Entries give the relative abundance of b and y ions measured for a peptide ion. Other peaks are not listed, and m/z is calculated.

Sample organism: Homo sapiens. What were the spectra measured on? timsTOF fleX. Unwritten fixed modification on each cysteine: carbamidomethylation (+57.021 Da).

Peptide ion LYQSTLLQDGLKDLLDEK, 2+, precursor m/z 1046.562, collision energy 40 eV
x=405.213 y=83.6 = b3
x=504.266 y=98.3 = y4
x=593.293 y=31.2 = b5
x=617.350 y=34.4 = y5
x=1030.578 y=100.0 = y9

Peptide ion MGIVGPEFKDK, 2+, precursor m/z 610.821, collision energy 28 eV
x=302.153 y=87.5 = b3
x=401.222 y=55.2 = b4
x=666.346 y=13.5 = y5
x=684.339 y=62.5 = b7
x=763.398 y=55.2 = y6
x=820.420 y=78.1 = y7
x=919.488 y=100.0 = y8
x=1032.572 y=31.2 = y9
x=1074.529 y=20.8 = b10
x=1089.594 y=33.3 = y10

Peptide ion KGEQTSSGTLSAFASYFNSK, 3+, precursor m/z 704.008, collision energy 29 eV
x=438.707 y=100.0 = b9++
x=495.249 y=28.1 = b10++
x=495.256 y=87.8 = y4
x=538.765 y=48.2 = b11++
x=561.267 y=56.7 = y10++
x=574.283 y=59.8 = b12++
x=631.305 y=29.3 = b6
x=647.817 y=85.4 = b13++
x=658.320 y=42.1 = y5
x=718.337 y=47.6 = b7
x=745.352 y=43.9 = y6
x=775.358 y=6.1 = b8
x=816.389 y=54.2 = y7
x=876.406 y=28.1 = b9
x=963.457 y=35.4 = y8
x=989.490 y=25.6 = b10
x=1034.494 y=7.3 = y9
x=1076.522 y=16.5 = b11
x=1121.526 y=54.2 = y10
x=1147.559 y=42.7 = b12
x=1234.610 y=64.6 = y11

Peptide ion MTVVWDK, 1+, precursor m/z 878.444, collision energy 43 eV
x=233.095 y=76.9 = b2
x=332.164 y=68.0 = b3
x=431.232 y=62.8 = b4
x=448.219 y=100.0 = y3
x=617.312 y=50.0 = b5
x=646.356 y=43.6 = y5
x=732.339 y=80.8 = b6
x=747.404 y=75.6 = y6